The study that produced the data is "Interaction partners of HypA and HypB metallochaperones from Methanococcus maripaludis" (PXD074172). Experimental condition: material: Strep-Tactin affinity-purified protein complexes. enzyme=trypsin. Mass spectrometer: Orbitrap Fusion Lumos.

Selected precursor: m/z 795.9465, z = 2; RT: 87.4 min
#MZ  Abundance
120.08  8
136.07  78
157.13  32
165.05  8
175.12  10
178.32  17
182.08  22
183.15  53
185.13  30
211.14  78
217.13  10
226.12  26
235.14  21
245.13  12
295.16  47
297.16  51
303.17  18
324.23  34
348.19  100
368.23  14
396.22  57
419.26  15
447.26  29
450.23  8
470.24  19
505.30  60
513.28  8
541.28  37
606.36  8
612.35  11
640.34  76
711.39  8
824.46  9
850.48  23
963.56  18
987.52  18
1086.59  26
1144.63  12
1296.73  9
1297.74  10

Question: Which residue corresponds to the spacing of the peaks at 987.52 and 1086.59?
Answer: The peaks are 99.07 apart, matching valine (V) with residue mass 99.07.

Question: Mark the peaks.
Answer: y1 = 182.08; y2 = 295.16; y4 = 505.30; y10 = 1144.63; b2 = 185.13; b3 = 348.19; b4 = 447.26; b9 = 987.52; b10 = 1086.59; b12 = 1296.73; a2 = 157.13; a4 = 419.26; int(PL-CO) = 183.15; int(PL) = 211.14; int(PF-CO) = 217.13; int(PQ) = 226.12; int(PF) = 245.13; int(PQA) = 297.16; int(PLL) = 324.23; int(PQAV) = 396.22; int(PFPQ) = 470.24; int(PFPQA) = 541.28; int(PQAVPL) = 606.36; int(PFPQAV) = 640.34; imm. F = 120.08; imm. Y = 136.07; b12 isotope = 1297.74

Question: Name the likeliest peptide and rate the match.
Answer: {"AIYVPFPQAVPLLY": 0.99}

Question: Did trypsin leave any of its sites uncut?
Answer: Zero.

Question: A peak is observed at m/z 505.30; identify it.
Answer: The m/z 505.30 peak is y4, meaning the last 4 residues (PLLY), charge 1+.

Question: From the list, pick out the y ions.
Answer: y1, y2, y4 and y10.